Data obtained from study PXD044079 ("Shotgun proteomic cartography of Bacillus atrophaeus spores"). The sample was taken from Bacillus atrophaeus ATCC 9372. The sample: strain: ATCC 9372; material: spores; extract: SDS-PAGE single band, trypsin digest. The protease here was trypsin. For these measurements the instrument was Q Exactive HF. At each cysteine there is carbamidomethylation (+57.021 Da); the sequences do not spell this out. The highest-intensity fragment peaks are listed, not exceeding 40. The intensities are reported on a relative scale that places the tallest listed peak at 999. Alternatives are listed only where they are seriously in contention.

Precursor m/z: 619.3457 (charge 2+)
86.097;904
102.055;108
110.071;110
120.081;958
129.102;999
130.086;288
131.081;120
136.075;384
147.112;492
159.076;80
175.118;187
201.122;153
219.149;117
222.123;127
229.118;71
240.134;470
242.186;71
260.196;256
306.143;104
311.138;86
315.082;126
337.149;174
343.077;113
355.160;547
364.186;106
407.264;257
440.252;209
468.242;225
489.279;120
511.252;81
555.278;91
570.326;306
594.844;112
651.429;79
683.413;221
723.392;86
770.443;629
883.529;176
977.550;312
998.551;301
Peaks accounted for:
mz,ion
147.112,y1 +K
260.196,y2 +L
407.264,y3 +F
570.326,y4 +Y
683.413,y5 +L
770.443,y6 +S
883.529,y7 +L
998.551,y8 +D
240.134,b2 +[Gln->pyro-Glu]-QK
355.160,b3 +D
468.242,b4 +L
555.278,b5 +S
129.102,y1-H2O
130.086,y1-NH3
242.186,y2-H2O
222.123,b2-H2O
337.149,b3-H2O
440.252,a4
201.122,internal LS
229.118,internal DL
311.138,internal YF
364.186,internal SLY
511.252,internal SLYF
86.097,immonium L/I
120.081,immonium F
136.075,immonium Y
Proposed peptide: [Gln->pyro-Glu]-QKDLSLYFLK
P(correct): 99%
Close rivals: none
Modified residues: cyclisation to pyroglutamate on the N-terminus | Error: +1.1 ppm | Explained intensity: 83% | Backbone bonds with an ion: 8 of 9 | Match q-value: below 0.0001 | Protein match: Metal-dependent carboxypeptidase (BATR1942_08895, A0ABN3ZD92) | Residues: 209-218